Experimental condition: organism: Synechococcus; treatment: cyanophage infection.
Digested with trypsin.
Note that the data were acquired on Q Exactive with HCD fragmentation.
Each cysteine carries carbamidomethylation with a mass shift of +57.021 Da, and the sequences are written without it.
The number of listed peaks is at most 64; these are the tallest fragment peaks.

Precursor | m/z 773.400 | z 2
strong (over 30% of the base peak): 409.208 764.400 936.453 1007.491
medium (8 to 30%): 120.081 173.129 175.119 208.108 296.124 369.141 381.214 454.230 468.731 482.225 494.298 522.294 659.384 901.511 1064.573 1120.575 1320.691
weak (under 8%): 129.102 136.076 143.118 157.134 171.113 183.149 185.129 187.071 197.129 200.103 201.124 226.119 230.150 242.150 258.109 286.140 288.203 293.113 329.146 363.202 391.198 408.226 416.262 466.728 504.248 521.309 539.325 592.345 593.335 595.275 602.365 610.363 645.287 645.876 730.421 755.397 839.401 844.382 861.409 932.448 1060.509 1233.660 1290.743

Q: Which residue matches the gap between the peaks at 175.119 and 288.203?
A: Delta = 113.084; match: leucine or isoleucine (L/I) (residue mass 113.084).

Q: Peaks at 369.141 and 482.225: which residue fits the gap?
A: The gap amounts to 113.084; the matching residue is leucine or isoleucine (L/I) at residue mass 113.084.

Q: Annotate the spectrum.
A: 175.119: y1 | 288.203: y2 | 416.262: y3 | 602.365: y5 | 659.384: y6 | 901.511: y8 | 1064.573: y9 | 369.141: b4 | 482.225: b5 | 645.287: b6 | 226.119: a3 | 454.230: a5 | 764.400: p-H2O²⁺ | 258.109: int. AAD | 136.076: imm. Y

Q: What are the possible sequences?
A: (-17.03)-QAADLYELGSVQLR [very high, 99%]

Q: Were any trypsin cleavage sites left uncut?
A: No, none.

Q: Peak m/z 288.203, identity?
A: The m/z 288.203 peak is y2, meaning the last 2 residues (LR), charge 1+.

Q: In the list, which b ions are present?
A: b4, b5 and b6.